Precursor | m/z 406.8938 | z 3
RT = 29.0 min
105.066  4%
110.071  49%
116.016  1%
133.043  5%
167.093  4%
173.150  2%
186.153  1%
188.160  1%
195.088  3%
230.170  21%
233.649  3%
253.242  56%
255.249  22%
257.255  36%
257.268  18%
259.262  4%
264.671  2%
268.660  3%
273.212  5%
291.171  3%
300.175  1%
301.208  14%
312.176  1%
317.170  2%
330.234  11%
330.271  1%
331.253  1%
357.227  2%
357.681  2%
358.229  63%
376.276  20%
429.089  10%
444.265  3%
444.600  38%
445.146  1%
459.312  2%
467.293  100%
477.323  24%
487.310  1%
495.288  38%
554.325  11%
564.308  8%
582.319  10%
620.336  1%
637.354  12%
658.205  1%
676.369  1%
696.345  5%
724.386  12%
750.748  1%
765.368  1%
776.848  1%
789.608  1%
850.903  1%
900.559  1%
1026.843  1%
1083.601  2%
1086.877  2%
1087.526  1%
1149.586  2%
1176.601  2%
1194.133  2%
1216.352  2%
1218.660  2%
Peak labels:
ion	m/z
y1	376.28
y2	477.32
y3	637.35
y4	724.39
b1	301.21
b2	358.23
b3	495.29
b4	582.32
y2-H2O	459.31
b4-H2O	564.31
a1	273.21
a2	330.23
a3	467.29
a4	554.33
parent	1218.66
GH-CO internal	167.09
GH internal	195.09
imm(H)	110.07
imm(C(cam))	133.04
cleaved tag	230.17
Assignment: (tmt)-AGHSC(cam)TK(tmt)
Chance of being right: 0.99
Lower-ranked matches: none
Chemical formula: C45[13C]8H89N13[15N]2O15S; Theoretical neutral mass: 1217.6592 Da; Measured neutral mass: 1217.660 Da; Specificity: one end was not made by the enzyme

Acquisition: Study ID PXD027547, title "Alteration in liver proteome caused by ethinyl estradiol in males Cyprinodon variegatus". Sample species: Cyprinodon variegatus. Recorded for this sample: run type: fraction series; material: liver; sex: male; TMT mix: 5 ethinyl estradiol 100 ng/L pools and 5 solvent control (DMSO) pools; time: 7 days exposure. The protease here was trypsin. The mass spectrometer was LTQ Orbitrap Elite.